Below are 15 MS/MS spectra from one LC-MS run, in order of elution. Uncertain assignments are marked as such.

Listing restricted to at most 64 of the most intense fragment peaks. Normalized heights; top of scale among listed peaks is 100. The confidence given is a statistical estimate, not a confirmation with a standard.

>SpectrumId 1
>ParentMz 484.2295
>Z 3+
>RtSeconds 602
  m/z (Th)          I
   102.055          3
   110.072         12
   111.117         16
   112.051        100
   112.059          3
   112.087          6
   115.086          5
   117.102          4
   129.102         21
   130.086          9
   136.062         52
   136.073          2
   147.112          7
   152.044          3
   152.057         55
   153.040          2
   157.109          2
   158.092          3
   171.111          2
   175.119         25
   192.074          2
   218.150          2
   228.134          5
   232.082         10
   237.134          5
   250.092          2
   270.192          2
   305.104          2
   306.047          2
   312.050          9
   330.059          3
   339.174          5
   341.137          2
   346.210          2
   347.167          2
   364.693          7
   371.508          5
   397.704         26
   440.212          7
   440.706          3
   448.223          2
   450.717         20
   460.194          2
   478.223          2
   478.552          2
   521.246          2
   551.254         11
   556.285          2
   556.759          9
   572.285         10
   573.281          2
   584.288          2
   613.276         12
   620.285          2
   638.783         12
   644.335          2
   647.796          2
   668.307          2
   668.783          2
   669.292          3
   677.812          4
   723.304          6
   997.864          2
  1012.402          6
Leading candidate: (fo)-GPRPDGDRPQGDR
Certainty: more likely than not
Fragment assignments:
imm(R-NH3) 112.087
y1-H2O 157.109
y1-NH3 158.092
y1 175.119
b3 339.174
y3 347.167
y6^2 364.693
y10^3 371.508
b8^2 440.212
y8^2 450.717
p-H2O^3 478.223
p-NH3^3 478.552
b5 551.254
y10^2 556.759
y5 572.285
b12^2 638.783
b7 723.304

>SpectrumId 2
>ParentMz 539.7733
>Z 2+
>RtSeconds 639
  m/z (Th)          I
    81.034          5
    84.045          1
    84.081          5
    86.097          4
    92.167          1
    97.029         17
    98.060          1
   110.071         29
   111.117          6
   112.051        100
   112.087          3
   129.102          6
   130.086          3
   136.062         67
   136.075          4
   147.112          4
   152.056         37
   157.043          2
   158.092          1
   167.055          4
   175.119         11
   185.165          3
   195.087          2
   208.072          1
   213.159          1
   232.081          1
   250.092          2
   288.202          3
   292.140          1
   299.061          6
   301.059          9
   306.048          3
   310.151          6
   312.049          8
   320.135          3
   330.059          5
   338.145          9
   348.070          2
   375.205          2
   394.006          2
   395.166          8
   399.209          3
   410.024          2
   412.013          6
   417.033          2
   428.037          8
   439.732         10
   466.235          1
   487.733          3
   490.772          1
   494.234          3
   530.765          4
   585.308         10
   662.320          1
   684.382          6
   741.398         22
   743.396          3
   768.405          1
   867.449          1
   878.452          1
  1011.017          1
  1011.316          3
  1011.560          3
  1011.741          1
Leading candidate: (fo)-ATHGVSVSHR
Certainty: more likely than not
Lower-ranked matches: AT(fo)HGVSVSHR, less likely
The doubt is over which residue is modified.
Fragment assignments for the first candidate:
imm(H) 110.071
imm(R-NH3) 112.087
y1-NH3 158.092
y1 175.119
a3 310.151
b3-H2O 320.135
b3 338.145
b4 395.166
y3 399.209
y8^2 439.732
b5 494.234
p-H2O^2 530.765
y5 585.308
b7-H2O 662.320
y6 684.382
y7 741.398
y8 878.452

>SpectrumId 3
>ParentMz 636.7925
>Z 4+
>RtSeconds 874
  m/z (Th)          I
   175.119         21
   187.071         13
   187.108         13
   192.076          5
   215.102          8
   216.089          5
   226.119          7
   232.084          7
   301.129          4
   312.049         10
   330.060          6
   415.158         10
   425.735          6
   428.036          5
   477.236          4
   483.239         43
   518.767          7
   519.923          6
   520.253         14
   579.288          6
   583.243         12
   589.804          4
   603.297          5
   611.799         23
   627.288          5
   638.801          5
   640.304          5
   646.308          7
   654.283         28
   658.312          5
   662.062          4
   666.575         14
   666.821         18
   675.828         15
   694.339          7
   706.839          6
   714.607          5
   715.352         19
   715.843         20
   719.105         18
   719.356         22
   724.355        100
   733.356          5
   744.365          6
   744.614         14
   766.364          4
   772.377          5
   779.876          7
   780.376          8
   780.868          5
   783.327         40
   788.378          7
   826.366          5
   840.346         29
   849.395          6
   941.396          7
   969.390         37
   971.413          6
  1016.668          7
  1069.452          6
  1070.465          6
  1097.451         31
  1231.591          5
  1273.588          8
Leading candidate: (fo)-DDRPAAEGEQPQGEGEFRESRR
Certainty: more likely than not
Fragment assignments:
y1 175.119
int EG 187.071
int QP 226.119
b3 415.158
y6^2 425.735
y12^3 483.239
y8^2 518.767
int FRES 520.253
b5 583.243
y10^2 611.799
b6 654.283
y11-H2O^2 666.821
y11^2 675.828
y12-H2O^2 715.352
y12-NH3^2 715.843
y12^2 724.355
y13-NH3^2 779.876
y13-NH3^2 M+1 780.376
b7 783.327
y13^2 788.378
b8 840.346
a9 941.396
b9 969.390
a10 1069.452
b10 1097.451

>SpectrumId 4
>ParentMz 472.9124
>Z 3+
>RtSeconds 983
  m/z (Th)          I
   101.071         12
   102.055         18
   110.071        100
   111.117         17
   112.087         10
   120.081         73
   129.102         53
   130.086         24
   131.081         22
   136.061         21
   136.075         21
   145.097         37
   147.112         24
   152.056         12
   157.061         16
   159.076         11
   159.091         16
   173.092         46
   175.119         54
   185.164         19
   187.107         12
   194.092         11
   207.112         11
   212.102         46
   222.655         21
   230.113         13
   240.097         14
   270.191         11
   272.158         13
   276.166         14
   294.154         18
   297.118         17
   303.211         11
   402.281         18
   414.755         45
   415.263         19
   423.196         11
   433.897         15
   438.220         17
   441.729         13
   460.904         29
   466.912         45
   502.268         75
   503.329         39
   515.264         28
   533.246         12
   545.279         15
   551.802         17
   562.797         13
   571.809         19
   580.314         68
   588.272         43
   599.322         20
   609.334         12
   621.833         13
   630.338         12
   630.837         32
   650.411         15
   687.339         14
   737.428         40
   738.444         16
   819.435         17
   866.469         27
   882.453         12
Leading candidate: (fo)-AGTGVHESFTVRK
Certainty: highly likely
Calculated mass: 1415.7157 Da
Fragment assignments:
imm(E) 102.055
imm(H) 110.071
imm(R-NH3) 112.087
imm(F) 120.081
y1-H2O 129.102
y1-NH3 130.086
int GT-CO 131.081
y1 147.112
b2 157.061
int GT 159.076
a3 230.113
b3-H2O 240.097
int GVH 294.154
b4-H2O 297.118
y2 303.211
y3 402.281
int GVHE 423.196
p-H2O^3 466.912
y8^2 502.268
y4 503.329
b6-H2O 533.246
y9^2 551.802
y10^2 580.314
y11-H2O^2 621.833
y11^2 630.837
y6 737.428
y7 866.469

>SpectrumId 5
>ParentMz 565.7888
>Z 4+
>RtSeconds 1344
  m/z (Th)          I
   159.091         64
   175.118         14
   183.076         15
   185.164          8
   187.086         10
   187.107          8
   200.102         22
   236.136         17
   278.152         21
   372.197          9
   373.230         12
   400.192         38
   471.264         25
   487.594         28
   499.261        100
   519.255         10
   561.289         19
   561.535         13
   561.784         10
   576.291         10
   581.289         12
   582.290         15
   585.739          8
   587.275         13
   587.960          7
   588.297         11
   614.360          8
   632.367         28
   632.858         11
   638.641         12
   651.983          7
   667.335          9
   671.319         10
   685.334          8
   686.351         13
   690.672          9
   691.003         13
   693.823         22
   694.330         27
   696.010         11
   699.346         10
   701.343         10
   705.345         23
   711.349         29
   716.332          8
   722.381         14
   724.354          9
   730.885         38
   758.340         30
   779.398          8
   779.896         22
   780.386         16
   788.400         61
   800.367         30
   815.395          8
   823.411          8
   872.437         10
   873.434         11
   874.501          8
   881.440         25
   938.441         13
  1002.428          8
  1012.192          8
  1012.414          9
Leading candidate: no reliable match

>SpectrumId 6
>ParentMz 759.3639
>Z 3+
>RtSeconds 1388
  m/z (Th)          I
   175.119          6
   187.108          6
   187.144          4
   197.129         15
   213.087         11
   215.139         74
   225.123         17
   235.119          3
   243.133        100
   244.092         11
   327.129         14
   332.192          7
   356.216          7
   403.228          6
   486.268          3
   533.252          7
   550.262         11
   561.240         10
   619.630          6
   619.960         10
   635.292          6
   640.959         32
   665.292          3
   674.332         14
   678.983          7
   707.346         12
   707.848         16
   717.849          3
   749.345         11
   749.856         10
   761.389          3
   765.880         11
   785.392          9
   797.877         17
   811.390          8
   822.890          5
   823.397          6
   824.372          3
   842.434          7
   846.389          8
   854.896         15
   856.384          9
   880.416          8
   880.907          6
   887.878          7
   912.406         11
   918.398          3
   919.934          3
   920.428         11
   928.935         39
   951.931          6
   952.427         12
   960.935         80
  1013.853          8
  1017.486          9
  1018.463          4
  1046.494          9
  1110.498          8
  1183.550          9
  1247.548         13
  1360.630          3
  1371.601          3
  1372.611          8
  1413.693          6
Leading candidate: ELIPDNPHLHNW(diox)LDM(ox)AGQK
Certainty: highly likely
Calculated mass: 2275.0692 Da
Fragment assignments:
int PD 213.087
a2 215.139
b2-H2O 225.123
int PH 235.119
b2 243.133
int PDN 327.129
y3 332.192
b3 356.216
y4 403.228
y5-CH4SO 486.268
y5 550.262
int PDNPH 561.240
y16^3 640.959
y6 665.292
y12^2 749.345
b12^2 749.856
b7-H2O 761.389
y13-CH4SO^2 765.880
y13^2 797.877
y14-NH3^2 846.389
y14^2 854.896
y15^2 912.406
y16-CH4SO^2 928.935
y16-H2O^2 951.931
y16-NH3^2 952.427
y16^2 960.935
y17^2 1017.486
y9-CH4SO 1046.494
y9 1110.498
y10-CH4SO 1183.550
y10 1247.548
y11 1360.630

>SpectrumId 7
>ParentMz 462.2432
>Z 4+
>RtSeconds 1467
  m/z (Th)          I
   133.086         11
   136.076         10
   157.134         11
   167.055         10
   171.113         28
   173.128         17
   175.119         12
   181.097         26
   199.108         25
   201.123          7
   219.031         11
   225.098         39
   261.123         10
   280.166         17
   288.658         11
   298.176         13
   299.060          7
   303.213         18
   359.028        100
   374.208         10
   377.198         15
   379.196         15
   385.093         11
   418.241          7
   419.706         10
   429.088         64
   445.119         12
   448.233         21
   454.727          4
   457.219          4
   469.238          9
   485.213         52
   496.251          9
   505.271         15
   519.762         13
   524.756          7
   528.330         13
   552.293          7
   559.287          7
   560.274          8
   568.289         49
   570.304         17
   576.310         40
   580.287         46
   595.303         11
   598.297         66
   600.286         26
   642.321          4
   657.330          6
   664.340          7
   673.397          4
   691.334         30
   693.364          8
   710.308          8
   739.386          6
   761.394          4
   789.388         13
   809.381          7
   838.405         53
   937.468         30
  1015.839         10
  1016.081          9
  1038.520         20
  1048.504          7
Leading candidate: HSPYLLPTVFDASDRK
Certainty: almost certain
Calculated mass: 1844.9421 Da
Fragment assignments:
imm(Y) 136.076
int PT-CO 171.113
int TV-CO 173.128
int PT-H2O 181.097
int PT 199.108
int TV 201.123
b2 225.098
int PY 261.123
int PTV-H2O 280.166
y5^2 288.658
int PTV 298.176
y2 303.213
int PYL 374.208
y10^3 379.196
y3 418.241
y7^2 419.706
a4 457.219
y8^2 469.238
b4 485.213
y4 505.271
y9^2 519.762
y5-NH3 559.287
int PTVFD 560.274
y10^2 568.289
y15^3 570.304
y5 576.310
b5-H2O 580.287
b5 598.297
y6 691.334
b6-H2O 693.364
y7 838.405
y8 937.468
y9 1038.520

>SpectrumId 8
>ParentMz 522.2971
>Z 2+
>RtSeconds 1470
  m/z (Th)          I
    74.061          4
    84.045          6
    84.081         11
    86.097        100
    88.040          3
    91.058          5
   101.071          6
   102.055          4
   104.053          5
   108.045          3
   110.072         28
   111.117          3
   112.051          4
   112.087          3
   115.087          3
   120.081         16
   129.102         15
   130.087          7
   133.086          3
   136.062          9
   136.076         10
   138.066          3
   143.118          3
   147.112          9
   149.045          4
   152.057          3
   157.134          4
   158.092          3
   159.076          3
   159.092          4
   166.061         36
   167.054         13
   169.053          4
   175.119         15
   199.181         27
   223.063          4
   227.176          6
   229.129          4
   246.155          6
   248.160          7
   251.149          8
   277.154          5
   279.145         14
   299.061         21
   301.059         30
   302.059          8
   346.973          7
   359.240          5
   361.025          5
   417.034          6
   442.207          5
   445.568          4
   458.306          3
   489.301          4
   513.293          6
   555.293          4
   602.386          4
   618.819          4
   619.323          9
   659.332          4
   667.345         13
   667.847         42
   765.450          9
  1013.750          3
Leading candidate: (fo)-HLYLLQTK
Certainty: highly likely
Calculated mass: 1042.5811 Da
Fragment assignments:
imm(T) 74.061
imm(Q-NH3) 84.045
imm(K-NH3) 84.081
imm(L/I) 86.097
imm(Q) 101.071
imm(H) 110.072
y1-H2O 129.102
y1-NH3 130.087
imm(Y) 136.076
a1 138.066
y1 147.112
b1 166.061
int LL-CO 199.181
int LL 227.176
y2 248.160
a2 251.149
int LY 277.154
b2 279.145
b3 442.207
y4 489.301
p-H2O^2 513.293
b4 555.293
y5 602.386
y6 765.450

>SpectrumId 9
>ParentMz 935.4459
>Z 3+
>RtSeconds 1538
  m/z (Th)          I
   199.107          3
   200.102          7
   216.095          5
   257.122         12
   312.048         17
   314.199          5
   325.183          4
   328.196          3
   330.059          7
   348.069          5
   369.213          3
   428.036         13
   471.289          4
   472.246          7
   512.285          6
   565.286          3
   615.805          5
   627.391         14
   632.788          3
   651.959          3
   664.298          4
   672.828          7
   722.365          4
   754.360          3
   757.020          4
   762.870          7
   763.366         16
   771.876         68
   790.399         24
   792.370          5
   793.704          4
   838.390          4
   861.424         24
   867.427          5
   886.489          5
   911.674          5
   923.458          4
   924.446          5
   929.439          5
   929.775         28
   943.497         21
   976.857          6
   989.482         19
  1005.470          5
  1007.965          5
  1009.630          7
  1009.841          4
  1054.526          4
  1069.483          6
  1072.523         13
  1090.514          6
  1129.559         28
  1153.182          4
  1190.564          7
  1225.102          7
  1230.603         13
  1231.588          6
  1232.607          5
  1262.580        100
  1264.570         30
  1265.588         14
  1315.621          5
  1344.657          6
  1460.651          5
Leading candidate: (fo)-VIDRFMAQTGDPTNTGEGGSDRPNLK
Certainty: highly likely
Calculated mass: 2803.3195 Da
Fragment assignments:
int PT 199.107
int AQ 200.102
int TN 216.095
y5^2 314.199
int PNL 325.183
y4 471.289
y9^2 472.246
b4 512.285
y11^2 565.286
y12^2 615.805
y5 627.391
y13^2 672.828
y15-H2O^2 762.870
y15-NH3^2 763.366
y15^2 771.876
b6 790.399
b15^2 838.390
b7 861.424
y8 886.489
p-H2O^3 929.439
p-NH3^3 929.775
y9 943.497
b8 989.482
y20^2 1007.965
y10-H2O 1054.526
y10 1072.523
b9 1090.514
y11 1129.559
y23^2 1225.102
y12 1230.603
b11 1262.580
b24-NH3^2 1264.570
y13 1344.657

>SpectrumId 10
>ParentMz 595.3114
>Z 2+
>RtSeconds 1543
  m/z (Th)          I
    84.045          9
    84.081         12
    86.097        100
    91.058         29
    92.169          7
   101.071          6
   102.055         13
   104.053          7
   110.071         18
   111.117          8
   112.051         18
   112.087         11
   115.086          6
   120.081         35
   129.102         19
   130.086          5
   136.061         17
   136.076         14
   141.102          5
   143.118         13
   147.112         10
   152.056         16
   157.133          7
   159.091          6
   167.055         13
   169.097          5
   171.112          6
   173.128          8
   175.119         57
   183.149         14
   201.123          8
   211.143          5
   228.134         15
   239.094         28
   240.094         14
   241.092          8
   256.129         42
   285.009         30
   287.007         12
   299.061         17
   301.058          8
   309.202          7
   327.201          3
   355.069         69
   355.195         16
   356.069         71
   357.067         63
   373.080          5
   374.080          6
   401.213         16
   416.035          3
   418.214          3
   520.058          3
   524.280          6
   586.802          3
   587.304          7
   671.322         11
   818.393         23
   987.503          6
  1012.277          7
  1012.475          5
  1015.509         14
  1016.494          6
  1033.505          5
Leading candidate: (fo)-NLVFMRPER
Certainty: more likely than not
Fragment assignments:
imm(E-H2O) 84.045
imm(L/I) 86.097
imm(E) 102.055
imm(M) 104.053
imm(R-NH3) 112.087
imm(F) 120.081
y1 175.119
a2 228.134
b2 256.129
a3 327.201
b3 355.195
y3 401.213
y6^2 418.214
p-NH3^2 586.802
y5-NH3 671.322
y6-NH3 818.393
a8 987.503
b8 1015.509

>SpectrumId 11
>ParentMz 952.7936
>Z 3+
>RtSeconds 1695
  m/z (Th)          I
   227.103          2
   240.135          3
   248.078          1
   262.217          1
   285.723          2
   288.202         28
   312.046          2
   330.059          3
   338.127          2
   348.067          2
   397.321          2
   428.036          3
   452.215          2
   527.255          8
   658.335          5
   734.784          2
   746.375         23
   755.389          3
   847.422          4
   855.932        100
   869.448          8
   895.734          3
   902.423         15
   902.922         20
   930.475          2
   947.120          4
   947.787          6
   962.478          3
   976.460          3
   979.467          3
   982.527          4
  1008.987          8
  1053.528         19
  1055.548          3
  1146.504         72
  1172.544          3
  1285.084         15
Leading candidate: no peptide assigned

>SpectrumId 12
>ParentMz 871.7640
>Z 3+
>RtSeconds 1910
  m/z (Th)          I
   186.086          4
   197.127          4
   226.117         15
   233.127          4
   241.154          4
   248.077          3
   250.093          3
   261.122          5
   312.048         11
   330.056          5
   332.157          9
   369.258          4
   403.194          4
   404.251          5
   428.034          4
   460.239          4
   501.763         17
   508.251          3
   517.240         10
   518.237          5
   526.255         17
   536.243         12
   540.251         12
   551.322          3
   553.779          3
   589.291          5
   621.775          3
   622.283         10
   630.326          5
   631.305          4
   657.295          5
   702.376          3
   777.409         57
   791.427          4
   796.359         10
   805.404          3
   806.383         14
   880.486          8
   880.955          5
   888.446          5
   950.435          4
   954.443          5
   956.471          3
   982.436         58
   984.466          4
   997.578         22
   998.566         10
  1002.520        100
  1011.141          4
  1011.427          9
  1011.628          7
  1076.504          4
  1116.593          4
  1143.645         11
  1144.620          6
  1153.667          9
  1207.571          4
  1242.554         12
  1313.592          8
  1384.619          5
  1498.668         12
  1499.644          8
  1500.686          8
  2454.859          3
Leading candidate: (fo)-LAEGHPYWPYAANLPQPEFGSLK
Certainty: about even
Fragment assignments:
int AN 186.086
int PQ 226.117
int PY-CO 233.127
int PY 261.122
int PYA 332.157
int PYAA 403.194
y4 404.251
y9^2 501.763
a5 508.251
int PYAAN 517.240
b5-H2O 518.237
b5 536.243
b9^2 540.251
y5 551.322
b10^2 621.775
int PYAANL 630.326
int PEFGSL 631.305
b11^2 657.295
y7 777.409
b7 796.359
b14^2 806.383
y8-NH3 888.446
a8 954.443
b8 982.436
y9 1002.520
b10 1242.554
b11 1313.592
b12 1384.619
b13 1498.668

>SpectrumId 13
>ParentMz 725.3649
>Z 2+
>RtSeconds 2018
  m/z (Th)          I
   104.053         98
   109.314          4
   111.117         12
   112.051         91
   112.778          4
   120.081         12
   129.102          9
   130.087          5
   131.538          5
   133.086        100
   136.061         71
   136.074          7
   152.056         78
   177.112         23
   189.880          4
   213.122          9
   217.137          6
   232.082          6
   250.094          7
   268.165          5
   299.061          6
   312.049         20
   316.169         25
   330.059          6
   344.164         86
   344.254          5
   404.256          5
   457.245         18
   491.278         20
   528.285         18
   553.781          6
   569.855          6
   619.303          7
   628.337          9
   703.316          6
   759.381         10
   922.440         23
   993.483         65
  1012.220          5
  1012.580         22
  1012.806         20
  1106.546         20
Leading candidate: (fo)-IAMIAYMHSLGSK
Certainty: highly likely
Calculated mass: 1448.7156 Da
Fragment assignments:
imm(M) 104.053
y1-H2O 129.102
y1-NH3 130.087
imm(Y) 136.074
b2 213.122
a3 316.169
b3 344.164
y4 404.256
b4 457.245
y5 491.278
b5 528.285
y10^2 553.781
y11^2 619.303
y6 628.337
y7 759.381
y8 922.440
y9 993.483
y10 1106.546

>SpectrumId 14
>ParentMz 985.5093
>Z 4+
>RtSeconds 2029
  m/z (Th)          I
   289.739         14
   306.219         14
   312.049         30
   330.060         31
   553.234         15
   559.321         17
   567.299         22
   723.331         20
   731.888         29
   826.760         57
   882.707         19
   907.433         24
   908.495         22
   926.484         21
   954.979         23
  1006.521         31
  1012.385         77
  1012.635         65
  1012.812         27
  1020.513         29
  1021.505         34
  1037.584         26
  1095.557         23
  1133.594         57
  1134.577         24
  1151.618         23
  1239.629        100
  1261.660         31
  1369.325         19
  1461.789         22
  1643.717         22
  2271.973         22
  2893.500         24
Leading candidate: no peptide assigned

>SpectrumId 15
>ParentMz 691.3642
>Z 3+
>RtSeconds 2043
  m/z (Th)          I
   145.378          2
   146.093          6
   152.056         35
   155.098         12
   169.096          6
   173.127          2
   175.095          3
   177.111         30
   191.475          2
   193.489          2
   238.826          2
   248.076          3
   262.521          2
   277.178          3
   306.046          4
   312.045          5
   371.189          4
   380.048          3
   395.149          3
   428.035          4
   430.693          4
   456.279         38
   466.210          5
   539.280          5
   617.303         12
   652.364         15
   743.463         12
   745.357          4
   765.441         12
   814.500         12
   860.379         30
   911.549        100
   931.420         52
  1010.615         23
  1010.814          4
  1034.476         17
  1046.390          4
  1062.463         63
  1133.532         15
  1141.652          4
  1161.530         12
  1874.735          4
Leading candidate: (fo)-RFGLDGGEAMVPALEQIIK
Certainty: less likely
Fragment assignments:
int PA 169.096
int LEQ 371.189
b8^2 430.693
y8^2 456.279
b9^2 466.210
int PALEQ 539.280
b5 617.303
int PALEQI 652.364
y6 743.463
y7 814.500
b8 860.379
y8 911.549
b9 931.420
y9 1010.615
b10 1062.463
a11 1133.532
y10 1141.652
b11 1161.530

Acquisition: Origin (species): Caulobacter vibrioides NA1000. Experimental condition: strain: NA1000; material: cells; genotype: wild type; time: exponential phase; medium: PYE; extract: SCX fraction, IMAC phosphopeptide enrichment. The protein sample was treated with trypsin for digestion. Fragmentation by HCD; spectra measured on Q Exactive.